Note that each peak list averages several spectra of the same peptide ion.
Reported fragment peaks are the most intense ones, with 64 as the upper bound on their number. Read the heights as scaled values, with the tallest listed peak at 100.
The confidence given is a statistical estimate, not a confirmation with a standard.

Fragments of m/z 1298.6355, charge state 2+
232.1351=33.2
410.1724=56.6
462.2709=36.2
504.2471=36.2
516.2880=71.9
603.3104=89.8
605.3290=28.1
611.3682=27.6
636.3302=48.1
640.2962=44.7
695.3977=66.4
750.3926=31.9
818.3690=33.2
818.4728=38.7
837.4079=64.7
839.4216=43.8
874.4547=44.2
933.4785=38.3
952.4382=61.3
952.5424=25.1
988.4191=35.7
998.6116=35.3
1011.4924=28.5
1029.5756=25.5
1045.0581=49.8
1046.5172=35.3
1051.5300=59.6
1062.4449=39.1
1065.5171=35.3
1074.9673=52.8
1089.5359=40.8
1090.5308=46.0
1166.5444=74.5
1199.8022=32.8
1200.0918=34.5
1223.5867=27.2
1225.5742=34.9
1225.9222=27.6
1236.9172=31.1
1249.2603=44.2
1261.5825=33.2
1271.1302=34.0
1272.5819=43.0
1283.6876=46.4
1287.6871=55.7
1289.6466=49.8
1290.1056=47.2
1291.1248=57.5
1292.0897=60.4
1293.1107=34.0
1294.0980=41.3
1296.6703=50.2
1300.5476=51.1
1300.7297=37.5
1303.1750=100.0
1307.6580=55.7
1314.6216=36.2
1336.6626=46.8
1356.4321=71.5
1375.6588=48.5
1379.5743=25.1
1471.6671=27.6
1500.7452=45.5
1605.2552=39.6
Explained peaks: 232.1351 y2, 516.2880 y6, 603.3104 y7, 750.3926 y8, 837.4079 y9, 952.4382 y10, 1065.5171 y11, 1166.5444 y12, 1223.5867 y13, 1336.6626 y14, 1089.5359 y22++, 818.3690 b8, 1225.5742 y25-NH3++, 1289.6466 prec-H2O++, 1290.1056 prec-NH3++
Shortlist:
1) EAFAGNLDQNSLLGTLDSFSGGGIGR, probability 90%
Bonds covered: 12 of 25
Protein match: Preprotein translocase subunit SECY, chloroplastic (SECY, O63066)
Location: 168-193
Order not fixed by the main ion series: E1-A4, G5-D8, Q9-L12, G21-I24, G25-R26

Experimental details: Organism of origin: Zea mays. Peptides were fragmented with CID.